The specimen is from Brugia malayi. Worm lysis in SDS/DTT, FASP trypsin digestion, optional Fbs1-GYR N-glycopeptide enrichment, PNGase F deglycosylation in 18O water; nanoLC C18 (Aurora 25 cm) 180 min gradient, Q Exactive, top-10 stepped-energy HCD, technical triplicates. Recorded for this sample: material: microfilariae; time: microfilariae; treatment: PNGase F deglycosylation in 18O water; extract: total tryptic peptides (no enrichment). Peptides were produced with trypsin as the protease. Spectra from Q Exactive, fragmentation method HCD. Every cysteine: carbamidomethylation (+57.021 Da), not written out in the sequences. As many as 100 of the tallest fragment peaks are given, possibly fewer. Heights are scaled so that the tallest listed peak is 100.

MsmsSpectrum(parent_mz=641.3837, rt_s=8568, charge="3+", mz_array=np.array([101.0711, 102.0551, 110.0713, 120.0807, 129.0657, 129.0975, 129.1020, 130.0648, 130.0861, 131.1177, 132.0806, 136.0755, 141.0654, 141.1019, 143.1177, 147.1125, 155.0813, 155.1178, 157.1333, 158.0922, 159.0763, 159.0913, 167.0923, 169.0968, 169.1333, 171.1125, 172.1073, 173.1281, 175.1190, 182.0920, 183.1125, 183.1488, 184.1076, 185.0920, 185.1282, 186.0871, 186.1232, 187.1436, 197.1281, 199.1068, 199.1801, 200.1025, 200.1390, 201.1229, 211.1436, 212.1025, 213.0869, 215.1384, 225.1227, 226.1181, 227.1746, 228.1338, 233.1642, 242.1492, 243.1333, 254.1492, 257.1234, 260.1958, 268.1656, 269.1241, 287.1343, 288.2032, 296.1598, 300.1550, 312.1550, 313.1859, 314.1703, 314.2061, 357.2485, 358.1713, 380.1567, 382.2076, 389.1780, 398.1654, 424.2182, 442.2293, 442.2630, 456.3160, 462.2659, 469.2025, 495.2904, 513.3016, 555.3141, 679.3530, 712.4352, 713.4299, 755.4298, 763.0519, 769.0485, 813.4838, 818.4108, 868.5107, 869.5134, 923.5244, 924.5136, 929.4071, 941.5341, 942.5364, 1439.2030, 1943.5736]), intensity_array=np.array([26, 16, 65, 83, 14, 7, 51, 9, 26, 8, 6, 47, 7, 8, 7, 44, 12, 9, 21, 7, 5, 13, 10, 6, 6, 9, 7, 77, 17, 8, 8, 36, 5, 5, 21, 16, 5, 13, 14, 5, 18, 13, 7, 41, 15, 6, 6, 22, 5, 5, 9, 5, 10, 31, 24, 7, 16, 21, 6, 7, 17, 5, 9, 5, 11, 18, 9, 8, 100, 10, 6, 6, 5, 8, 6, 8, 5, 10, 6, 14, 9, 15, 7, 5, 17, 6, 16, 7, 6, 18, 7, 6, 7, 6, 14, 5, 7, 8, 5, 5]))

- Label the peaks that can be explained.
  [(147.1125, "y1"), (260.1958, "y2"), (357.2485, "y3"), (456.3160, "y4"), (712.4352, "y7"), (813.4838, "y8"), (941.5341, "y9"), (201.1229, "b2"), (314.2061, "b3"), (442.2630, "b4"), (513.3016, "b5"), (755.4298, "b7"), (868.5107, "b8"), (129.1020, "y1-H2O"), (130.0861, "y1-NH3"), (923.5244, "y9-H2O"), (924.5136, "y9-NH3"), (462.2659, "y9-H2O++"), (183.1125, "b2-H2O"), (495.2904, "b5-H2O"), (173.1281, "a2"), (257.1234, "internal-GQA"), (268.1656, "internal-AVP"), (269.1241, "internal-QTG-H2O"), (287.1343, "internal-QTG"), (296.1598, "internal-ALE-H2O"), (313.1859, "internal-IQA"), (314.1703, "internal-ALE"), (358.1713, "internal-TGQA"), (442.2293, "internal-QALE"), (101.0711, "Q immonium"), (102.0551, "E immonium"), (942.5364, "y9 iso1")]

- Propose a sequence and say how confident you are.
  1) SLIQALEILQTGQAVPLK (high, 99%)

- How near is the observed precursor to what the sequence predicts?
  Theoretical m/z = 641.3822, thus error = +2.3 ppm.

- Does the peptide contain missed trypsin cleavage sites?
  No missed sites.

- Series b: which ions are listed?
  b2, b3, b4, b5, b7 and b8.

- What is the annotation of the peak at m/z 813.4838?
  The ion at m/z 813.4838 is y8, corresponding to the last 8 residues (TGQAVPLK), charge 1+.